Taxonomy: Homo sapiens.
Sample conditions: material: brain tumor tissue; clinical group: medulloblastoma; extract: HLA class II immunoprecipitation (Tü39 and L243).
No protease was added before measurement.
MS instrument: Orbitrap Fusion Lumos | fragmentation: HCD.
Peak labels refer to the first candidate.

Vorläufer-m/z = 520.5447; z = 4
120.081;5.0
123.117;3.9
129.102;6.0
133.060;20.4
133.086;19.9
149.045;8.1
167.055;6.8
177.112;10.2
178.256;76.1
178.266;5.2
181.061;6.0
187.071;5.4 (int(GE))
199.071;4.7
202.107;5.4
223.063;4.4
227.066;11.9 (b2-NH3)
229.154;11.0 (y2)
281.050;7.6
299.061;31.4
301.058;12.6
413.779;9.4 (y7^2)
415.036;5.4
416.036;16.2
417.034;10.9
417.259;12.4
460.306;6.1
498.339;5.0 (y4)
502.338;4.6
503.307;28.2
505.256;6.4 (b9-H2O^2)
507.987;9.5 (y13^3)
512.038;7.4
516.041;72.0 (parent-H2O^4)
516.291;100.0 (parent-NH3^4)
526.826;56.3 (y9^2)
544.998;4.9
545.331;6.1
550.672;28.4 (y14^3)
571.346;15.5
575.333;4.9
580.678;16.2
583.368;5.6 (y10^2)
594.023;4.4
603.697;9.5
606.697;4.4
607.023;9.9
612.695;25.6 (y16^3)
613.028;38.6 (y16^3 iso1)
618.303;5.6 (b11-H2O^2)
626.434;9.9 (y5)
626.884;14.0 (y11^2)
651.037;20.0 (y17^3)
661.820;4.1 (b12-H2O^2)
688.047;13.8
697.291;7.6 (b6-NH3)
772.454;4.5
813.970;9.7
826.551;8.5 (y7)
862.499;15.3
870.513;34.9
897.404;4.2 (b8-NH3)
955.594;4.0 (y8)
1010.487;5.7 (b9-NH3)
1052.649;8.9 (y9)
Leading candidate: QDGEQRISLPESLKRIPI 0.99
Modified residues: none | Formula: C90H155N27O29 | Calculated monoisotopic mass: 2078.1484 Da | Precursor error: +0.6 ppm | Share of listed intensity explained: 50% | Protein match: Complement C3 (C3, P01024) | Location: 276-293 | Organism: Homo sapiens | Residues whose order the peaks leave open: G3-E4, R6-I7, S12-L13, R15-I16, P17-I18